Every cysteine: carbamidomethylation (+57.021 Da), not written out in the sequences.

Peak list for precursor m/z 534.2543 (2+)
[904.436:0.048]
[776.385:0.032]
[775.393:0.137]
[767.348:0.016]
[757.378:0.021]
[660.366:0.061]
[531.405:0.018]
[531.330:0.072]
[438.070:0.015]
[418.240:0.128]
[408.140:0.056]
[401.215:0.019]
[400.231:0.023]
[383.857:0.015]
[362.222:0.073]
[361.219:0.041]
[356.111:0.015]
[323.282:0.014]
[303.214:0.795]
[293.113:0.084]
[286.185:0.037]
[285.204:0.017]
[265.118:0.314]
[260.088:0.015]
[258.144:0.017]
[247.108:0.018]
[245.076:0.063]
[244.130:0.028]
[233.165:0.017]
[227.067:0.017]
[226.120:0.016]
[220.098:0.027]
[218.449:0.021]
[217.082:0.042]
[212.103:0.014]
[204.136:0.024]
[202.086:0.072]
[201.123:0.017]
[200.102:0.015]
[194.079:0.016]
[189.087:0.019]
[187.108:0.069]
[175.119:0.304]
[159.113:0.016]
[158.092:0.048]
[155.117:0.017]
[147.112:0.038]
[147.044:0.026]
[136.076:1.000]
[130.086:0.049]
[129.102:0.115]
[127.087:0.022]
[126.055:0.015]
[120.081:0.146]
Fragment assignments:
ion	m/z
Y immonium	136.076
y2	303.214
a2	265.118
y1	175.119
y6	775.393
y3	418.240
b2	293.113
y4	531.330
int ED	245.076
y5	660.366
b3	408.140
y1-17	158.092
y7	904.436
int ED-28	217.082
y2-17	286.185
int S[Formyl]K	244.130
y3-18	400.231
y6-18	757.378
y3-17	401.215
y2-18	285.204
int ED-18	227.067
int S[Formyl]K-18	226.120
Match: YEDEIS[Formyl]KR (70%) or YEDEISK[Formyl]R (15%)

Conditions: Enzyme: trypsin. Instrument for these spectra: Q Exactive HF.